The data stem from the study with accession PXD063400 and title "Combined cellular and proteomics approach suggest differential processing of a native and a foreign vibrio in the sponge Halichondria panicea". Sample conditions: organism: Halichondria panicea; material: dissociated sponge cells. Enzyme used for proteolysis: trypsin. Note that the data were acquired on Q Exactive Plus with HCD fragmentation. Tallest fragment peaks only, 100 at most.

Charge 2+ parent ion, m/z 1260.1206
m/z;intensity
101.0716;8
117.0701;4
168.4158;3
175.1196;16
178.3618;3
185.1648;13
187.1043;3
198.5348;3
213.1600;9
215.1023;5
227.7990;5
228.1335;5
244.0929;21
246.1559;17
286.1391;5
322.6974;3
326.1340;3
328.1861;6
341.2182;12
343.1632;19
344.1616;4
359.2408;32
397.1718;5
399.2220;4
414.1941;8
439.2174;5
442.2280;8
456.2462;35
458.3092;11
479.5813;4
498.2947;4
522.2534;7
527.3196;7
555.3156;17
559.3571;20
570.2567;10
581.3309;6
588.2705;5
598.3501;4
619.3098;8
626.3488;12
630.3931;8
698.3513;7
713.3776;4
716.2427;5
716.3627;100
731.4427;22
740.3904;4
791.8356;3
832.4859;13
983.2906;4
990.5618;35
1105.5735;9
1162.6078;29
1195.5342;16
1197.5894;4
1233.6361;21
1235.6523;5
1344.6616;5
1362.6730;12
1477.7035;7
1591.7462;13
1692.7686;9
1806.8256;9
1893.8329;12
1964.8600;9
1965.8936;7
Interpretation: LVQDVADNTNESAGDGTTTATVLAR
Conf.: very strong
Calculated monoisotopic mass: 2518.2147 Da
Precursor mass error: +4.7 ppm
Share of listed intensity explained: 68%
Cleavages seen: 17 of 24
Order not shown by the fragments: L1-V2, D7-S12, G16-T17
Labelled peaks: y15-H2O(2+) at 716.3627, b4 at 456.2462, y10 at 990.5618, y3 at 359.2408, y12 at 1162.6078, y7 at 731.4427, y13 at 1233.6361, QD internal at 244.0929, y5 at 559.3571, VQD internal at 343.1632, b5 at 555.3156, y2 at 246.1559, y1 at 175.1196, a2 at 185.1648, y8 at 832.4859, b3 at 341.2182, b6 at 626.3488, y4 at 458.3092, y11 at 1105.5735, b2 at 213.1600, y6 at 630.3931, VQDV internal at 442.2280, imm Q at 101.0716, a5 at 527.3196, VQ internal at 228.1335, DV internal at 215.1023, DVA internal at 286.1391, b4-NH3 at 439.2174